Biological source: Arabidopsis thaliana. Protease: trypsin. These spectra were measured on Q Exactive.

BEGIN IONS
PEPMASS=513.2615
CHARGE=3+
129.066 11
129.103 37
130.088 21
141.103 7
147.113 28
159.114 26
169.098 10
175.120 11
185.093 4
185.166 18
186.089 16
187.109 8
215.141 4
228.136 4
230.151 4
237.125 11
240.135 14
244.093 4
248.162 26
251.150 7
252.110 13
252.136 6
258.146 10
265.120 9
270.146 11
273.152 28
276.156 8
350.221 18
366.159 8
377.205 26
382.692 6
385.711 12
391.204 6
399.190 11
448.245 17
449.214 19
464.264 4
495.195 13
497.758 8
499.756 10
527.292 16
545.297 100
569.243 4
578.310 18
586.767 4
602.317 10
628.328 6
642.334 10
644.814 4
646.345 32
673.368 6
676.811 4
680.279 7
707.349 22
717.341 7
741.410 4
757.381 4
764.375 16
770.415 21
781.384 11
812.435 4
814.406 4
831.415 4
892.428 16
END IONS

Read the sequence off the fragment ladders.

The precursor at m/z 513.2615, charge 3+, has a neutral mass of 1536.763 Da.

Beginning at water plus a proton (19.018), read the y ions from the C-terminus:
y1 147.113: +128.095 = K
y2 276.156: +129.043 = E
y3 377.205: +101.049 = T
y4 448.245: +71.040 = A
y5 545.297: +97.052 = P
y6 646.345: +101.048 = T
y8 831.415: +185.070 = a gap consistent with A + N, or G + Q
Going from the last y ion to the whole peptide (MH+): 706.35 = unidentified residues

With a proton (1.007) as the starting point, the b ladder from the N-terminus reads:
b(n) 350.221: +349.214 = unidentified residues
b(n) 464.264: +114.043 = N
b(n) 578.310: +114.046 = tentatively N, or G + G
b(n) 707.349: +129.039 = E
b(n) 764.375: +57.026 = G
b(n) 892.428: +128.053 = Q

Together the steps give [349.214 Da]N[114.046 Da]EGQTPATEK, with each open stretch written as its mass.

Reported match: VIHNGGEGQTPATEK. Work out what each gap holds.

349.214 Da is VIH, whose residues add up to 349.211.
114.046 Da is GG, whose residues add up to 114.043.
Total: 1536.753 Da calculated, 1536.763 Da from the precursor.

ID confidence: 0.99
Peak annotations: y1 147.113 | y2 276.156 | y3 377.205 | y4 448.245 | y5 545.297 | y5++ 273.152 | y6 646.345 | y8 831.415 | b3 350.221 | b4 464.264 | b6 578.310 | b7 707.349 | b8 764.375 | b8++ 382.692 | b9 892.428 | y1-H2O 129.103 | y1-NH3 130.088 | y2-H2O 258.146 | y5-H2O 527.292 | y6-H2O 628.328 | y7-NH3 757.381 | y8-NH3 814.406 | b5-H2O++ 252.136 | a2 185.166 | PA-CO internal 141.103 | PA internal 169.098 | GQ internal 186.089 | GGE internal 244.093 | IH internal 251.150 | HN internal 252.110 | TPA internal 270.146 | PATE internal 399.190